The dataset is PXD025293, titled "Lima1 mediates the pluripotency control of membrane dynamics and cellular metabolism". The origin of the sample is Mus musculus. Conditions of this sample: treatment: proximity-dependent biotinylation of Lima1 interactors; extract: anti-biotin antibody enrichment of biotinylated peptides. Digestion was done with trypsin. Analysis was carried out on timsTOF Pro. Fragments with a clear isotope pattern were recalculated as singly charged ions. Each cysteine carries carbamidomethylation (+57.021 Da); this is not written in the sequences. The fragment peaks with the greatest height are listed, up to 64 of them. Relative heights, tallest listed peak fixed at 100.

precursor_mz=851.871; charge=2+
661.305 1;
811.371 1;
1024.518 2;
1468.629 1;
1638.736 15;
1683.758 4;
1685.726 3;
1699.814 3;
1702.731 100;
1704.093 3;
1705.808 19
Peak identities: 661.305 y11^2; 1024.518 y9; 1468.629 y12; 1702.731 precursor
Best match: SFM[Oxidation]HCGTTSDQFLR [tentative, 60%]; other [tentative, 40%]
Precursor neutral mass: 1701.727 Da